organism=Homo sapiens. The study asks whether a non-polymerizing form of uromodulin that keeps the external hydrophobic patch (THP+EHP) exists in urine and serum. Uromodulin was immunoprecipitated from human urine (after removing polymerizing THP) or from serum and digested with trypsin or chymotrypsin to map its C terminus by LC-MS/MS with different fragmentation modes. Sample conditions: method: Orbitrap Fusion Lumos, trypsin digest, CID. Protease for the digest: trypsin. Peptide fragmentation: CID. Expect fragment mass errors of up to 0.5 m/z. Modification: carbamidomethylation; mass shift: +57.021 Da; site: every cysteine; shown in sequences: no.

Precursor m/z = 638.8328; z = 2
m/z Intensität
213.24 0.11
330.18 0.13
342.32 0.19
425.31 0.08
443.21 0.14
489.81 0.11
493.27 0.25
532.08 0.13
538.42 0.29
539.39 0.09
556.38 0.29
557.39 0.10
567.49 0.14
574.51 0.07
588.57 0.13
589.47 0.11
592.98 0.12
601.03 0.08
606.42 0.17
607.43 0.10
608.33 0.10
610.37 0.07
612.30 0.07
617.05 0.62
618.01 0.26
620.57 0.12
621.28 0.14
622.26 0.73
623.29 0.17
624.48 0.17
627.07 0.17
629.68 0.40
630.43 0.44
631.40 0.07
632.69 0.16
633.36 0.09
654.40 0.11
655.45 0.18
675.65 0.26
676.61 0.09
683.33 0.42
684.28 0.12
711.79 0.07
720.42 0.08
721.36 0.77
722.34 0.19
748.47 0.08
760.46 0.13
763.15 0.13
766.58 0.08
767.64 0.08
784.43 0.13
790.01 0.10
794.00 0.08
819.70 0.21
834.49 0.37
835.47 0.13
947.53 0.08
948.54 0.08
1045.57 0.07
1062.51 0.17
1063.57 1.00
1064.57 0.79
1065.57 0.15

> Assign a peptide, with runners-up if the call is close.
TLDLLVENM[Oxidation]GR
Certainty: almost certain
Runners-up: n/a

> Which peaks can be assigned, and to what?
y(4) 493.27; y(5) +E 622.26; y(6) +V 721.36; y(7) +L 834.49; y(8) +L 947.53; y(9) +D 1062.51; y(9)++ 532.08; y(10)++ +L 588.57; b(3) +TLD 330.18; b(4) +L 443.21; b(5) +L 556.38; b(6) +V 655.45; b(7) +E 784.43; b(4)-H2O 425.31; b(5)-H2O 538.42; b(7)-H2O 766.58; prec-H2O++ 629.68; b(5)-H2O M+1 539.39; b(5) M+1 557.39; y(5) M+1 623.29; y(6) M+1 722.34; y(7) M+1 835.47

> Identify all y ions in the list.
y4, y5, y6, y7, y8, y9 and y10.